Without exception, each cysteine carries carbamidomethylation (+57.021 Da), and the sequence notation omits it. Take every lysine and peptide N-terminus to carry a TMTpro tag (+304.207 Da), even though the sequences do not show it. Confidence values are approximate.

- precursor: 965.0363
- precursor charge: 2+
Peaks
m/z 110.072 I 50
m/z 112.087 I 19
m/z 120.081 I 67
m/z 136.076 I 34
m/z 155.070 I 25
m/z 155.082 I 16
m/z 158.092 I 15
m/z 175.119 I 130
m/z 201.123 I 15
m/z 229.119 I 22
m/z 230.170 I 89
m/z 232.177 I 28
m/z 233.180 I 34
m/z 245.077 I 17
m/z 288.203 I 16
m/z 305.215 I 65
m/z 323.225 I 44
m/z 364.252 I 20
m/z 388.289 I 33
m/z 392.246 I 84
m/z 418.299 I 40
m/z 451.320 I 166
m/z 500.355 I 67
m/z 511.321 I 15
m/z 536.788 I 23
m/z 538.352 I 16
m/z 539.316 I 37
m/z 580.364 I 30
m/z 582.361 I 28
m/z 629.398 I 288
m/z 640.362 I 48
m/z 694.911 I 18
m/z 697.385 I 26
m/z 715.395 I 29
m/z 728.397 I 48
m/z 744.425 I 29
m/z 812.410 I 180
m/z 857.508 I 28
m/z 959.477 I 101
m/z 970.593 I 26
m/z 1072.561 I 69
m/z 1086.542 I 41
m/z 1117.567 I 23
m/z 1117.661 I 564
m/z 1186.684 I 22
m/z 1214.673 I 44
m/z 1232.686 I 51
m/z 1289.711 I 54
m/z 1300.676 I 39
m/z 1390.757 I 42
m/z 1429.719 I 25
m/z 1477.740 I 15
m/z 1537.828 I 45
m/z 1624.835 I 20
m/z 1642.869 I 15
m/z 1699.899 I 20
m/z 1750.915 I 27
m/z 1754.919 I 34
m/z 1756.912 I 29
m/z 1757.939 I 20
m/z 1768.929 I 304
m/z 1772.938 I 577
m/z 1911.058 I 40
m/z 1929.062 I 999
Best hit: SFTGN(+0.98)FIIDEVLLR
Estimated confidence: very strong, 99%
Lower-ranked matches: -
Modified residues: deamidation on N5 | Chemical formula: C83[13C]7H142N18[15N]2O26 | Bond coverage: 12 of 13 | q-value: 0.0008 | Protein: Hydroxysteroid dehydrogenase-like protein 2 (HSDL2, A0A9F2QBS9) | Position in protein: 237-250 | Precursor neutral mass: 1928.058 Da | Order taken from the database: V11-L12
Fragment matches: 175.119 y1, 288.203 y2, 500.355 y4, 629.398 y5, 744.425 y6, 857.508 y7, 970.593 y8, 1117.661 y9, 1232.686 y10, 1289.711 y11, 1390.757 y12, 1537.828 y13, 392.246 b1, 539.316 b2, 640.362 b3, 697.385 b4, 812.410 b5, 959.477 b6, 1072.561 b7, 1300.676 b9, 1429.719 b10, 158.092 y1-NH3, 1214.673 y10-H2O, 1624.835 b12-NH3, 364.252 a1, 511.321 a2, 1929.062 prec, 201.123 internal-ID-CO, 229.119 internal-ID, 245.077 internal-DE, 112.087 immonium R-NH3, 120.081 immonium F, 305.215 cleaved tag

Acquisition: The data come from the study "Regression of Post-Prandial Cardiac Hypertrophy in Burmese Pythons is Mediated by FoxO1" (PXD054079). The specimen is from Python bivittatus. Sample conditions: material: heart ventricle tissue; mixed: pooled feeding timepoints (TMT multiplex). Protease used: trypsin. The measurements were made on Q Exactive HF-X. Peaks come from MaxQuant's processed lists, in which most multiply charged fragments are given as 1+.